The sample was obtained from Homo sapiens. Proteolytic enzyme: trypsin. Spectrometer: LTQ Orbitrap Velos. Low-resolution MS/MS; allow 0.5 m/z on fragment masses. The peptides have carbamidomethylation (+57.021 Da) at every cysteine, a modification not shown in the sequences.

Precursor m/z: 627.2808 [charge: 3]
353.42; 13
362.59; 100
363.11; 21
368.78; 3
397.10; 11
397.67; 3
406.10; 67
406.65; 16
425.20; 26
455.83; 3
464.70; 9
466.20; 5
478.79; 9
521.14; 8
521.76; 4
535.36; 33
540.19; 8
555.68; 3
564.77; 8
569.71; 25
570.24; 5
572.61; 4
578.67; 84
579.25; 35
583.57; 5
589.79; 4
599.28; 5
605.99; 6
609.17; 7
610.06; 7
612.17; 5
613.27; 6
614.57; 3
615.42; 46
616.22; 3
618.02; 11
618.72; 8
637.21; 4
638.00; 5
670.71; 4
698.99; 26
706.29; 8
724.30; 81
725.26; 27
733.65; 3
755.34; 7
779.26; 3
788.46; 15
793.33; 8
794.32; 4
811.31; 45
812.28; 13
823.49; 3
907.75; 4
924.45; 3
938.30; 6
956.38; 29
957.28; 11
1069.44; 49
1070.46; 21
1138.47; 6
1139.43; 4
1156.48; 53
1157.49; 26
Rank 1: QLQEAEQEMEEMKEK 20%; ISGGGGGGKGGGGGGAGDGTECR selected as M+2 15%; other 65%
Different peptides fit this precursor.
Observed mass: 1878.821 Da
Fragment assignments under the best match: {"1069.44": "b9-H2O", "535.36": "y4", "956.38": "b8", "1070.46": "b9-H2O 13C", "397.10": "y6^2", "957.28": "b8 13C", "478.79": "b8^2", "793.33": "y6", "570.24": "b5", "794.32": "y6 13C", "924.45": "y7"}